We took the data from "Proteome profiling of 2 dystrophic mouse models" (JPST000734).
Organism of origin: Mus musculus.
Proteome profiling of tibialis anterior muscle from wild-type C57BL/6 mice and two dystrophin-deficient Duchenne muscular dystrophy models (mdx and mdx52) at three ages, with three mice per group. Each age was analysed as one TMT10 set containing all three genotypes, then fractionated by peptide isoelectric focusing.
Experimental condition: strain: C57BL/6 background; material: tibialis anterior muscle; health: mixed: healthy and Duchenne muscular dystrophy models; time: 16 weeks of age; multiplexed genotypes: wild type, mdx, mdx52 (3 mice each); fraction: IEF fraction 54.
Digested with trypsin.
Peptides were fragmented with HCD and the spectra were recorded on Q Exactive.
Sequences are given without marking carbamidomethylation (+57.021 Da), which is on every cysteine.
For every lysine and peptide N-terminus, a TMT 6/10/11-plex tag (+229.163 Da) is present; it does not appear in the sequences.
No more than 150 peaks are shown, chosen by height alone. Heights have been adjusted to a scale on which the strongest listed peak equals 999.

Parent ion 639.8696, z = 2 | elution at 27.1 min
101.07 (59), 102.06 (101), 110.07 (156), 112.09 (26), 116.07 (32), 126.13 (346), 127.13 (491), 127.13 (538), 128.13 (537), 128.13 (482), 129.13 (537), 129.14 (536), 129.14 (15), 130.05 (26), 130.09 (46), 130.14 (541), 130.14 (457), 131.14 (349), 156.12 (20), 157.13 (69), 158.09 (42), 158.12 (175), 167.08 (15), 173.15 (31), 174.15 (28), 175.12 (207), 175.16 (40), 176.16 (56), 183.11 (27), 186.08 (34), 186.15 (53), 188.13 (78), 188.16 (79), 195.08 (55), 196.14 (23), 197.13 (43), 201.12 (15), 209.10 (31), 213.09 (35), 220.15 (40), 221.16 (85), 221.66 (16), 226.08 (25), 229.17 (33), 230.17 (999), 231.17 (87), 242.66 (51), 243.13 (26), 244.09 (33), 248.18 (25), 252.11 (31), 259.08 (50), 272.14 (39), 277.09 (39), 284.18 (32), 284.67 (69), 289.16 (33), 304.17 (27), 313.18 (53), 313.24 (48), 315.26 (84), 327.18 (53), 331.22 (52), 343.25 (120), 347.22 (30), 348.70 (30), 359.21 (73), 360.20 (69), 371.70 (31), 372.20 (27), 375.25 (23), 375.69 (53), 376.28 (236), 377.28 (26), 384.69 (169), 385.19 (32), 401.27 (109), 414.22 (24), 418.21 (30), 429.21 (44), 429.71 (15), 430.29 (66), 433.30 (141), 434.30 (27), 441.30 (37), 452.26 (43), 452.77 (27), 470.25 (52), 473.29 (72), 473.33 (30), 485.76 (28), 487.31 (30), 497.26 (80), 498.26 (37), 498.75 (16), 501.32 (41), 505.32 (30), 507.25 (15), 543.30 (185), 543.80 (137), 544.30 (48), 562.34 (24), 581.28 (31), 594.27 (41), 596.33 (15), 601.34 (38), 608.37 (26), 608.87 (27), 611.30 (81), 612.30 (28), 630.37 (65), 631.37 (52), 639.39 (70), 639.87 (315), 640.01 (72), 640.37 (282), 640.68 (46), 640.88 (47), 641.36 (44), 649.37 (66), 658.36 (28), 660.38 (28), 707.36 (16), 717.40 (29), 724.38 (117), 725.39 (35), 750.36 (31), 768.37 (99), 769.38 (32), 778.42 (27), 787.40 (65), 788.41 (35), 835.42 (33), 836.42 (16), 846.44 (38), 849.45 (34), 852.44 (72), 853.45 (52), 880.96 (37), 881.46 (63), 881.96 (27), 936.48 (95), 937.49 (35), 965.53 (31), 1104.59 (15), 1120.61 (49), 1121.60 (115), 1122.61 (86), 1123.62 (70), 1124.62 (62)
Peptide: LSAESEGK
Estimated probability: 99%
Other candidates: -
Calculated monoisotopic mass: 1277.7233 Da; Error: +1.1 ppm; Intensity explained: 58%; Neutral mass: 1277.725 Da
Identified fragments:
ion	m/z
immonium E	102.06
reporter	126.13
reporter	127.13
reporter	127.13
reporter	128.13
reporter	128.13
reporter	129.13
reporter	129.14
reporter	129.14
reporter	130.14
reporter	130.14
reporter	131.14
whole tag	230.17
whole tag isotope	231.17
a1	315.26
b1	343.25
y1	376.28
y1 isotope	377.28
b2	430.29
y2	433.30
y2 isotope	434.30
a3	473.33
b3	501.32
y3	562.34
b4	630.37
b4 isotope	631.37
prec^2+	639.87
prec^2+ isotope	640.37
prec^2+ 2nd isotope	640.88
y4	649.37
b5	717.40
y5	778.42
b6	846.44
y6	849.45
y7	936.48
y7 isotope	937.49